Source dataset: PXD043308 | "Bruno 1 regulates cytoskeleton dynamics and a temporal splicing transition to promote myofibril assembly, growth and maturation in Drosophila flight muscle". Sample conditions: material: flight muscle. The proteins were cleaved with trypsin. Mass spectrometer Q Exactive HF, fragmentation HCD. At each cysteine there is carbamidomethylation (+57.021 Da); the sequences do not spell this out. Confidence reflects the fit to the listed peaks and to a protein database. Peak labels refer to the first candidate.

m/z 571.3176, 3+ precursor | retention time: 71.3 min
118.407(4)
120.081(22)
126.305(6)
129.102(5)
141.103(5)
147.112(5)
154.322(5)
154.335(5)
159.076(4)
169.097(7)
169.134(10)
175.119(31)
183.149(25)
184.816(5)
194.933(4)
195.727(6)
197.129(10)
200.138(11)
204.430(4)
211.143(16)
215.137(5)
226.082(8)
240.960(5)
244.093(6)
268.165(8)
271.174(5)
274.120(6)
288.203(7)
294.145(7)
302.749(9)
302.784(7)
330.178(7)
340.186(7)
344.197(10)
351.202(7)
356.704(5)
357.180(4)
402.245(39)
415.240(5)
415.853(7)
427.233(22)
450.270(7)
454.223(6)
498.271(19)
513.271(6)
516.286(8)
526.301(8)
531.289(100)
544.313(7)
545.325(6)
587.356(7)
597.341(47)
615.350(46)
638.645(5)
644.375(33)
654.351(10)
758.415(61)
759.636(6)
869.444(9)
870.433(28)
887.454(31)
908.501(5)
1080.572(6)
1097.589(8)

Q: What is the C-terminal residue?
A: It is arginine (R).

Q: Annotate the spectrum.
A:
mz,ion
175.119,y1 +R
288.203,y2 +L
402.245,y3 +N
531.289,y4 +E
644.375,y5 +I
758.415,y6 +N
887.454,y7 +E
1097.589,y9 +PL
169.097,b2 +AP
268.165,b3 +V
415.240,b4 +F
516.286,b5 +T
615.350,b6 +V
271.174,y2-NH3
513.271,y4-H2O
869.444,y7-H2O
870.433,y7-NH3
1080.572,y9-NH3
498.271,b5-H2O
597.341,b6-H2O
141.103,a2
587.356,a6
169.134,int PV-CO
183.149,int PL-CO
197.129,int PV
211.143,int PL
226.082,int EN-H2O
244.093,int EN
340.186,int PLE
344.197,int PVF
544.313,int PVFTV
120.081,immonium F

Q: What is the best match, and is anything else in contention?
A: APVFTVPLENIENLR
Chance of being right: 99%
Other candidates: -